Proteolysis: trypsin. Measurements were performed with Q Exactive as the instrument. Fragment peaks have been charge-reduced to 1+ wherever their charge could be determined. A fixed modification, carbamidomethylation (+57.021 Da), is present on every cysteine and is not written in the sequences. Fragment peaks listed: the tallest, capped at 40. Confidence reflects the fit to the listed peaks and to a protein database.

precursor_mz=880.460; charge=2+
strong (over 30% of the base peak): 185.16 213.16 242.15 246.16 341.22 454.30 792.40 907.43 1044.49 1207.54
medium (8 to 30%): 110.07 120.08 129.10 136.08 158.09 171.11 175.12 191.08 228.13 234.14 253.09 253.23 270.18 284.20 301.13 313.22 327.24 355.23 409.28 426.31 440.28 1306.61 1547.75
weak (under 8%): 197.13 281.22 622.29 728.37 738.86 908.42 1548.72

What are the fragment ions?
{"y2": 246.16, "y10": 1207.54, "y9": 1044.49, "y7": 792.40, "b4": 341.22, "a2": 185.16, "int AGL": 242.15, "y8": 907.43, "b2": 213.16, "b5": 454.30, "immonium Y": 136.08, "y11": 1306.61, "y14": 1547.75, "y1": 175.12, "a4": 313.22, "immonium H": 110.07, "a5": 426.31, "immonium F": 120.08, "int VA": 171.11, "b3": 284.20, "y1-NH3": 158.09, "int VAG": 228.13, "int YH": 301.13, "int HD": 253.09, "int GLV": 270.18, "y13^2+": 738.86, "y5": 622.29}

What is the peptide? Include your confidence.
LVAGLVYHDGLFNDAR
Posterior probability: 0.99
Runners-up: n/a

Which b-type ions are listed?
b2, b3, b4 and b5.

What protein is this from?
Glycerol-3-phosphate dehydrogenase (DASC09_049870, A0AAV5QS06, Saccharomycopsis crataegensis), residues 216 to 231.